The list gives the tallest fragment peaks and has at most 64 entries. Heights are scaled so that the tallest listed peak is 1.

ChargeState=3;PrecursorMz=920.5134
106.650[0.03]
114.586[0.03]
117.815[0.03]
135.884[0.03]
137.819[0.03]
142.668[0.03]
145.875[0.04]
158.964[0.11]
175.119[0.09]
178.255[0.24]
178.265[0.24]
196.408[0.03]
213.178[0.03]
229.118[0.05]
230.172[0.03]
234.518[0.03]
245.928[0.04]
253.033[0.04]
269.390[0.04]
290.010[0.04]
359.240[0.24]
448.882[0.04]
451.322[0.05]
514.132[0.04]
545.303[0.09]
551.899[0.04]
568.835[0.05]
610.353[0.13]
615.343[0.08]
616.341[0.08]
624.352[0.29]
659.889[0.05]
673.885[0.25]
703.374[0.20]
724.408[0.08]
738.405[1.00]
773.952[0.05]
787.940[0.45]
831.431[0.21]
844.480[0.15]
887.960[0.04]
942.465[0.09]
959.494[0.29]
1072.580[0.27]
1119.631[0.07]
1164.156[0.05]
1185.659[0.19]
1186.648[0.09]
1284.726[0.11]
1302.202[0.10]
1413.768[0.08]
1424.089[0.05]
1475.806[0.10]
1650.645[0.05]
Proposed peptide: [TMTpro]-ERVETLSQVEVILQQSAADIAR - 0.99
Calculated monoisotopic mass: 2758.5150 Da; Precursor error: +1.2 ppm; Protein match: Laminin subunit beta-1 (Lamb1, P02469); Organism: Mus musculus; Stretches of unproven order: E1-S7, A18-D19, I20-A21
Peak assignments: 175.119 [y1] | 229.118 [internal VE] | 359.240 [y3] | 545.303 [y5] | 615.343 [b8-H2O²⁺] | 616.341 [y6] | 624.352 [b8²⁺] | 673.885 [b9²⁺] | 703.374 [y7] | 738.405 [b10²⁺] | 787.940 [b11²⁺] | 831.431 [y8] | 844.480 [b12²⁺] | 942.465 [y9-NH3] | 959.494 [y9] | 1072.580 [y10] | 1119.631 [b7] | 1185.659 [y11] | 1284.726 [y12] | 1413.768 [y13] | 1475.806 [b10]

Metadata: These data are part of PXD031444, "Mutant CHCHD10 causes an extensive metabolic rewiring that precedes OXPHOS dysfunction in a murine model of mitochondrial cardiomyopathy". Source organism: Mus musculus. Experimental condition: material: heart. The protein sample was treated with trypsin for digestion. Run on Orbitrap Fusion Lumos, fragmented with HCD.